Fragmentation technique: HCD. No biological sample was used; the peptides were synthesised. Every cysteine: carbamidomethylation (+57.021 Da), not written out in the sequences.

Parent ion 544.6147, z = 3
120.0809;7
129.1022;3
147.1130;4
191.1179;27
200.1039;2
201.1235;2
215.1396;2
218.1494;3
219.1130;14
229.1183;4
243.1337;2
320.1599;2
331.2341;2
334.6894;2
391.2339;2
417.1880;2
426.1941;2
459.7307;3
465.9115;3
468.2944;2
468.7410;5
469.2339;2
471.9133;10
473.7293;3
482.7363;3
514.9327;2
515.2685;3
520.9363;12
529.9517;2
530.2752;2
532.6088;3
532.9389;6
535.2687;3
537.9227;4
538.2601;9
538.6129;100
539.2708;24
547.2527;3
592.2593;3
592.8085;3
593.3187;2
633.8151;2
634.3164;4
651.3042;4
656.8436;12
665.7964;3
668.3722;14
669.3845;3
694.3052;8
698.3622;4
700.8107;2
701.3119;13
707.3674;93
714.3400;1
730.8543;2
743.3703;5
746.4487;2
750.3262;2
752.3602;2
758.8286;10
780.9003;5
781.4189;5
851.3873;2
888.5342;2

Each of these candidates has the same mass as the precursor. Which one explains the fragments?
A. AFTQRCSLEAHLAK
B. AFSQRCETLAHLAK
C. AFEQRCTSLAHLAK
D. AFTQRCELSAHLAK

A fits best. Matches among the b and y ions: 19 for A, 11 for B, 10 for C and 13 for D.

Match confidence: 99%
Ion assignments:
- y1, 147.1130
- y2, 218.1494
- y3, 331.2341
- y4, 468.2944
- y6, 668.3722
- y6(2+), 334.6894
- y7(2+), 391.2339
- y10(2+), 592.8085
- y11(2+), 656.8436
- y12(2+), 707.3674
- y12(3+), 471.9133
- y13(2+), 780.9003
- y13(3+), 520.9363
- b2, 219.1130
- b3, 320.1599
- b7, 851.3873
- b7(2+), 426.1941
- b8(2+), 482.7363
- b9(2+), 547.2527
- b11(2+), 651.3042
- b13(2+), 743.3703
- y1-H2O, 129.1022
- y2-NH3, 201.1235
- y12-H2O(2+), 698.3622
- b7-H2O(2+), 417.1880
- b8-H2O(2+), 473.7293
- a2, 191.1179
- precursor-H2O(3+), 538.6129
- LE-CO internal, 215.1396
- LE internal, 243.1337
- immonium F, 120.0809